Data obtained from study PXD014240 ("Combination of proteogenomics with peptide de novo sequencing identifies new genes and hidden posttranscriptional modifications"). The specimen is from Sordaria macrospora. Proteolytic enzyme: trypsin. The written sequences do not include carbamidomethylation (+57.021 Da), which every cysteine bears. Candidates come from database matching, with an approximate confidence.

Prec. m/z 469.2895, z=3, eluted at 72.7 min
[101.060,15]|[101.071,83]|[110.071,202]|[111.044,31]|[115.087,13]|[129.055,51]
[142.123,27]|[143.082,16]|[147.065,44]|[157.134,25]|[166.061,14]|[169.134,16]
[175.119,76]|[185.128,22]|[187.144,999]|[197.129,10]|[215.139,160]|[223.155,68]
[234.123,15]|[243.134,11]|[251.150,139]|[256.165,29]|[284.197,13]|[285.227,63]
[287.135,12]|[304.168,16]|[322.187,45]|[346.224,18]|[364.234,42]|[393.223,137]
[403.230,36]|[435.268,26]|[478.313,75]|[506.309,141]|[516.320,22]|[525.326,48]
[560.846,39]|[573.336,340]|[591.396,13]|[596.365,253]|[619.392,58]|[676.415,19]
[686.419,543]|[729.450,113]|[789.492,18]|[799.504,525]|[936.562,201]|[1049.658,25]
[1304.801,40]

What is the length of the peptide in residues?
A total of 13 residues.

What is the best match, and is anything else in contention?
TLAALHLLGLVER
Certainty: confident
Could also be: nothing close

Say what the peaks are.
imm(H) (110.071), internal AA-CO (115.087), internal AA (143.082), internal LA-CO (157.134), y1 (175.119), internal LA (185.128), a2 (187.144), b2-H2O (197.129), b2 (215.139), internal LH-CO (223.155), internal LH (251.150), internal LAA (256.165), internal LLG (284.197), y2-NH3 (287.135), internal ALH (322.187), internal LHL (364.234), internal AALH (393.223), y3 (403.230), internal ALHL (435.268), y9(2+) (525.326), y10(2+) (560.846), y5 (573.336), y11(2+) (596.365), y6 (686.419), y7 (799.504), y8 (936.562), y12 (1304.801)

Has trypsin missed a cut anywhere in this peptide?
It has none.

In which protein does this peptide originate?
Scavenger mRNA decapping enzyme (SMACR_07057, A0A8S8ZF18), residues 187 to 199.